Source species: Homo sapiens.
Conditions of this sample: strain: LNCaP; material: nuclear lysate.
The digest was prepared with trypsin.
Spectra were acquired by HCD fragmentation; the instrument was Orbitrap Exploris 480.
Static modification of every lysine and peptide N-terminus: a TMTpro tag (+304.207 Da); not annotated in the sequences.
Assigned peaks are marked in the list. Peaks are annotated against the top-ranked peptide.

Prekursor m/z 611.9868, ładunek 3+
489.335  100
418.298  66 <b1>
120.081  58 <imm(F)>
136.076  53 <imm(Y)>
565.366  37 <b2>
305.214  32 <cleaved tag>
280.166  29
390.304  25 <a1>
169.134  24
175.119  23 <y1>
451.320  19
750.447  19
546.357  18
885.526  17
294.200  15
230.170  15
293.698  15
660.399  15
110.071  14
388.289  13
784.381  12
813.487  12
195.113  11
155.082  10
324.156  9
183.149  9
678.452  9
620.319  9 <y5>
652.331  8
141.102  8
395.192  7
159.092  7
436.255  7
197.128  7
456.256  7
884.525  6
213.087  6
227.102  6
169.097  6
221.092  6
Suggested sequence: IFPYEM(ox)LMVTNR
Chance of being right: 0.85
PTMs: oxidation on M6 | Elemental formula: C77[13C]7H133N17[15N]2O22S2 | Calculated monoisotopic mass: 1832.9490 Da | Observed mass: 1832.939 Da | Residues the ladder does not order: P3-L7, M8-N11